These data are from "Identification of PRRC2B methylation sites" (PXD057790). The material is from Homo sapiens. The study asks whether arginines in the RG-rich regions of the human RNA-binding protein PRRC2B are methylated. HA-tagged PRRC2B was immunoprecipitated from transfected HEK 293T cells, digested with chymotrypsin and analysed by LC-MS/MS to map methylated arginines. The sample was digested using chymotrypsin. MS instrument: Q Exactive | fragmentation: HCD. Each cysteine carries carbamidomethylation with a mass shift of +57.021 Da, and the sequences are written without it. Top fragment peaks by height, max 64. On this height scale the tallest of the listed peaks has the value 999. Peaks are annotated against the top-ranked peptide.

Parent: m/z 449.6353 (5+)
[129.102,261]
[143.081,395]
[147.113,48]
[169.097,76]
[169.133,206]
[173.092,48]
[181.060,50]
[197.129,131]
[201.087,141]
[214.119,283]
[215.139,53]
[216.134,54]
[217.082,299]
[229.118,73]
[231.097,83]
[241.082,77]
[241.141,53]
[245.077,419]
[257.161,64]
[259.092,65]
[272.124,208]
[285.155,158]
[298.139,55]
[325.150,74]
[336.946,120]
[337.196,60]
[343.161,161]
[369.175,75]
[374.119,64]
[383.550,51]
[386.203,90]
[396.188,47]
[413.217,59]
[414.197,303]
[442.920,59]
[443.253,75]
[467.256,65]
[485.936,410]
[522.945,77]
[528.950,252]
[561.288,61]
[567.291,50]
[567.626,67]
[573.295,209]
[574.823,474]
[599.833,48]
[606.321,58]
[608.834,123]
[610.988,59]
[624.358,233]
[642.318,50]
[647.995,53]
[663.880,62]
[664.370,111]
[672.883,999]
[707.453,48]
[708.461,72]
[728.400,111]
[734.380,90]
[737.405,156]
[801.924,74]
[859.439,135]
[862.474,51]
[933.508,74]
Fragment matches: 129.102 y1-H2O, 143.081 b2, 147.113 y1, 169.133 int. PV-CO, 173.092 y3-H2O++, 197.129 int. PV, 201.087 int. AE, 214.119 b3, 216.134 int. SK, 217.082 int. SE, 229.118 int. ID, 231.097 int. EE-CO, 241.082 int. EE-H2O, 245.077 int. DE, 257.161 a4, 259.092 int. EE, 272.124 int. AAE, 285.155 b4, 343.161 int. AAAE, 374.119 int. DEE, 383.550 y10+++, 386.203 a5, 396.188 b5-H2O, 414.197 b5, 467.256 y8++, 573.295 y15+++, 574.823 y10++, 606.321 y5, 610.988 y16+++, 624.358 y11++, 663.880 y12-H2O++, 664.370 y12-NH3++, 672.883 y12++, 728.400 y13-H2O++, 734.380 y6, 737.405 y13++, 801.924 y14++, 859.439 y15++, 862.474 y7, 933.508 y8
Putative peptide: AAAAEIDEEPVSKAKQSRSEK 0.99
Mods: none; Calculated mass: 2243.1394 Da; Matched intensity: 76%; Bonds covered: 15 of 20; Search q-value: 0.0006; Protein: Nascent polypeptide-associated complex subunit alpha (NACA, Q13765); Protein positions: 54-74; Observed mass: 2243.140 Da